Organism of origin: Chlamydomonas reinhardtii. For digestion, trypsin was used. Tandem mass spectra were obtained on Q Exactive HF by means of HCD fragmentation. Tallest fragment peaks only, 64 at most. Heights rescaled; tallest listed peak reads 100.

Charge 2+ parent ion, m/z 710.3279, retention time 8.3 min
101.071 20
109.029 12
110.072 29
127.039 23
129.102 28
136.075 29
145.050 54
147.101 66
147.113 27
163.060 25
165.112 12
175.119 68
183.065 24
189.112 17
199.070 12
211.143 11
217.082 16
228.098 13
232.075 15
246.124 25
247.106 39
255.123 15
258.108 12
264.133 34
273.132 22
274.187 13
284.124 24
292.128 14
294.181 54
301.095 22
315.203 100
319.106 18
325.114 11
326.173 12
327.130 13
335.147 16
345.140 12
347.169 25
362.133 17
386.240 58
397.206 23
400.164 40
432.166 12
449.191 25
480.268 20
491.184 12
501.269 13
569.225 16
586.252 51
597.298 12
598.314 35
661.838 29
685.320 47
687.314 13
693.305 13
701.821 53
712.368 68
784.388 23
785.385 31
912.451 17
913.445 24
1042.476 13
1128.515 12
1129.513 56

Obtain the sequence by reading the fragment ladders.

The uncharged mass of the precursor at m/z 710.3279 (2+) is 1418.641 Da.

y fragments, read from the C-terminus, starting with one water and one proton (19.018):
y1 175.119: +156.101 = R
y2 335.147: +160.028 = C(+57.02)
y3 449.191: +114.044 = N
y4 586.252: +137.061 = H
y5 685.320: +99.068 = V
y6 784.388: +99.068 = V
y7 912.451: +128.063 = Q
y9 1128.515: +216.064 = maybe D + T, or E + S; order not shown
Between the last y ion and the whole peptide (MH+): 291.13 = maybe Q + Y; order not shown

What the steps support is [gap 291.13][gap 216.064]QVVHNC[Carbamidomethyl]R; they leave the rest open.

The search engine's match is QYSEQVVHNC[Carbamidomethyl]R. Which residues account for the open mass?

QY accounts for the 291.13 gap (calc. 291.122).
SE accounts for the 216.064 gap (calc. 216.075).
Its calculated mass is 1418.636 Da, and the precursor gives 1418.641.

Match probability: 99%
Peak annotations:
175.12	y1
335.15	y2
449.19	y3
586.25	y4
685.32	y5
784.39	y6
912.45	y7
1128.52	y9
292.13	b2
432.17	y3-NH3
569.23	y4-NH3
362.13	b3-NH3
491.18	b4-NH3
101.07	a1
264.13	a2
701.82	p-NH3(2+)
327.13	int(SEQ-H2O)
345.14	int(SEQ)
110.07	imm(H)
136.08	imm(Y)